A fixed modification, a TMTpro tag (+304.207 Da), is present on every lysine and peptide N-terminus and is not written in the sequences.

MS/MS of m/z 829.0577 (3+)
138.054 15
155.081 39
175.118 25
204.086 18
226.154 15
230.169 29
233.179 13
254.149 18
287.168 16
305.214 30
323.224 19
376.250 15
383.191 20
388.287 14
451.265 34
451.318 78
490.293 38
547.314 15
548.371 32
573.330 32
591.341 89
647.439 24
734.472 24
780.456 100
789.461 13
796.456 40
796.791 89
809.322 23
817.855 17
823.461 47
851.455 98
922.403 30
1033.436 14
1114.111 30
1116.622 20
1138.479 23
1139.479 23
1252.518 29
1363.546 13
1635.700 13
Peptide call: GQTPYPGVENSEIY[+79.9663]DYLR (prob. 0.95)
Monoisotopic mass: 2484.1535 Da
Intensity explained: 47%
Measured neutral mass: 2484.151 Da
Annotation: [(175.118, "y1"), (254.149, "internal-PGV"), (305.214, "intact tag"), (383.191, "internal-PGVE"), (451.265, "y3"), (490.293, "b2"), (573.330, "b3-18"), (591.341, "b3"), (809.322, "y5"), (817.855, "y13^2"), (823.461, "a5"), (851.455, "b5"), (922.403, "y6"), (1033.436, "y7-18"), (1138.479, "y8"), (1139.479, "y8 M+1"), (1252.518, "y9"), (1363.546, "y10-18")]

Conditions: Sample details: fraction: 1. The peptides come from proteins digested with trypsin. Fragmentation was carried out by HCD.